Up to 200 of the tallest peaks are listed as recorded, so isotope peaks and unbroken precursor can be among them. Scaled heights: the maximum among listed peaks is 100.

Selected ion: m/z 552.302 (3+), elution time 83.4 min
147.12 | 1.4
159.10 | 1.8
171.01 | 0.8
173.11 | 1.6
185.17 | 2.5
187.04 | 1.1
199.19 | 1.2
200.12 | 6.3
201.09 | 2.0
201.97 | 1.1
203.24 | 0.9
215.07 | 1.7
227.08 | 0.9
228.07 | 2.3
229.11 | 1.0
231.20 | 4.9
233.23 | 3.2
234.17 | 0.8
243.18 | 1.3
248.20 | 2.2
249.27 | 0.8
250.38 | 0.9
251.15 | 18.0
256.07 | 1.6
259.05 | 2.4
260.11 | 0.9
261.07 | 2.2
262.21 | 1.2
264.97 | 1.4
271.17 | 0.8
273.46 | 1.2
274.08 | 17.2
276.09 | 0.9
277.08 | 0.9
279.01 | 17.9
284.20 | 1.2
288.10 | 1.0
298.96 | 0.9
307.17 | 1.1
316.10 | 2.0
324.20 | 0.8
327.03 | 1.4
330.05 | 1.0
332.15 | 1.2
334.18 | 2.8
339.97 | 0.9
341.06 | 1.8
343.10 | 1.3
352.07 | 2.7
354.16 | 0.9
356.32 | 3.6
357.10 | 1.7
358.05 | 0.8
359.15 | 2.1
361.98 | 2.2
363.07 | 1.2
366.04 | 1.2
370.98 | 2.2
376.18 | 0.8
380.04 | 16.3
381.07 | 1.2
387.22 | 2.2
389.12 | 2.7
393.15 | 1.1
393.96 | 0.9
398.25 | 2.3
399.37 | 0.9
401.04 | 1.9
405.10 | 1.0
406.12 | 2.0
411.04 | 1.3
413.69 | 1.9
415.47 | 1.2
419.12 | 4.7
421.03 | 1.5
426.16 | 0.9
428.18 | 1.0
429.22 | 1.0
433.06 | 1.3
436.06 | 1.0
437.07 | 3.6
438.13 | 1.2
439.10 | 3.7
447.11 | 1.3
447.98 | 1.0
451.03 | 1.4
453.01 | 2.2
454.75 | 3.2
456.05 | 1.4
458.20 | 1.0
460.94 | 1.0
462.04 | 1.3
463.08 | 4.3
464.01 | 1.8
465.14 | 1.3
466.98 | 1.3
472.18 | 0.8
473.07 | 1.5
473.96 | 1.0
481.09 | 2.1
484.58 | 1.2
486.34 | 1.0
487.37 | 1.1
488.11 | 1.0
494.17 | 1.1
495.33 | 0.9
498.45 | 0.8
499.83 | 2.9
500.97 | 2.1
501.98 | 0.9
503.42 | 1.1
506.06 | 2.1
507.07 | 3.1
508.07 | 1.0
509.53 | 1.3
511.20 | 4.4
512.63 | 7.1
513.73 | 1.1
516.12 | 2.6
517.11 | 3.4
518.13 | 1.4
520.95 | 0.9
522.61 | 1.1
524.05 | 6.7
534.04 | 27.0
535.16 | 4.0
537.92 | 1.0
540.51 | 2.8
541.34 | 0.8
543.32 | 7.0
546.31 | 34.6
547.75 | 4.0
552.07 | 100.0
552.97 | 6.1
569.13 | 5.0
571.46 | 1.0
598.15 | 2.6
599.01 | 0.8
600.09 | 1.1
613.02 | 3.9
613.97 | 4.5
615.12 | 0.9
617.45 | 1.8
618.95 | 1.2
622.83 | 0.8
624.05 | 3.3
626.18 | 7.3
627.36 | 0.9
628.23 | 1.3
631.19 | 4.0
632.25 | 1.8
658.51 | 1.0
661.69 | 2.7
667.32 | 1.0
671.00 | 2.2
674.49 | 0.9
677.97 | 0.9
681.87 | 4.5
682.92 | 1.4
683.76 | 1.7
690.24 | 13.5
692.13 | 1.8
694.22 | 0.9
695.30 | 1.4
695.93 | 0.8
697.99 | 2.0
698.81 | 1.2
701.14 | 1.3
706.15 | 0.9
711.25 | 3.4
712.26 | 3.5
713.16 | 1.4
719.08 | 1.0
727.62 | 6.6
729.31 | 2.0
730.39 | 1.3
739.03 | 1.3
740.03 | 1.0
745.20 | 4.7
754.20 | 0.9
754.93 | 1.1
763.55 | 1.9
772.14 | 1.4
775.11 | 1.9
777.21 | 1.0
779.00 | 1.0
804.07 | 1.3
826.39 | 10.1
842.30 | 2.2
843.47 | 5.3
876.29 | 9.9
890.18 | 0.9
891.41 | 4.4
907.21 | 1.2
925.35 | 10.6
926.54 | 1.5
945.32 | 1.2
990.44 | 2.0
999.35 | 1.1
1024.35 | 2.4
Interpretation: QFGANLVVDSLINHK
Est. probability: 0.98
Modifications: none
Elemental formula: C74H119N21O22
Bond coverage: 11 of 14
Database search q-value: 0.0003
Residues whose order the peaks leave open: Q1-F2, G3-A4, S10-L11
Fragment assignments: y1 (147.12) | b2 (276.09) | y2 (284.20) | y6²⁺ (356.32) | y10³⁺ (380.04) | y3 (398.25) | y4 (511.20) | y9²⁺ (512.63) | precursor-H2O³⁺ (546.31) | y11²⁺ (626.18) | b6 (631.19) | b6 13C (632.25) | y13²⁺ (690.24) | y6 (711.25) | y7 (826.39) | y8 (925.35) | y8 13C (926.54)

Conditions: Enzyme used for proteolysis: trypsin. Fragmentation was carried out by HCD, with Orbitrap Fusion Lumos as the instrument. Low-resolution MS/MS; allow 0.5 m/z on fragment masses.